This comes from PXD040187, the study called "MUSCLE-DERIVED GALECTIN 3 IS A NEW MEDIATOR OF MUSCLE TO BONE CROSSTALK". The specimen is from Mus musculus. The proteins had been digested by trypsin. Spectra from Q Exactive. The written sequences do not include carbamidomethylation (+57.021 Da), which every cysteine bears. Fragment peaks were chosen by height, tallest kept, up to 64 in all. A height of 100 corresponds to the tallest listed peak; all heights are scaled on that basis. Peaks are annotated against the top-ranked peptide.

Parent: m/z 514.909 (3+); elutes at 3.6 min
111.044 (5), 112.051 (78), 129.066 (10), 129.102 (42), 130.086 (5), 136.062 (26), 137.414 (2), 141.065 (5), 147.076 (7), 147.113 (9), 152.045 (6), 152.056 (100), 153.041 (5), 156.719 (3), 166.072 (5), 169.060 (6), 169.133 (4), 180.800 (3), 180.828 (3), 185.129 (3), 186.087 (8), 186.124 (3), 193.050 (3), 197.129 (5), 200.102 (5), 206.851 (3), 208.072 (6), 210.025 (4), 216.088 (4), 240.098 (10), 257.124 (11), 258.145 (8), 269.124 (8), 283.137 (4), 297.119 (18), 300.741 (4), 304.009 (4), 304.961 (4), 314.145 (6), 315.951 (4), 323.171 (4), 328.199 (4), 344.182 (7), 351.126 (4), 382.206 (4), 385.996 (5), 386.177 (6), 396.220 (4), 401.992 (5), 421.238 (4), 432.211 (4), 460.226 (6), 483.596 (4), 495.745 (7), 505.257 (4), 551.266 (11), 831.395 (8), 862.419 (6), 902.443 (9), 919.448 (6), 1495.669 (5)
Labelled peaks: y1 at 147.113; y4 at 505.257; y8 at 862.419; y9 at 919.448; y9++ at 460.226; y10++ at 495.745; b2 at 169.060; b3 at 297.119; y1-H2O at 129.102; y1-NH3 at 130.086; y2-NH3 at 258.145; y11-NH3++ at 551.266; a2 at 141.065; a3 at 269.124
Leading candidate: [Gln->pyro-Glu]-QGQQQAGGDGKTEQK
Confidence: very strong
Runners-up: none
Modifications: cyclisation to pyroglutamate on the N-terminus
Formula: C61H99N21O26
Share of listed intensity explained: 25%
From protein: Heterogeneous nuclear ribonucleoprotein U (Hnrnpu, Q8VEK3)
Protein positions: 200-214
Order not fixed by the main ion series: Q1-G2, G8-K11, T12-Q14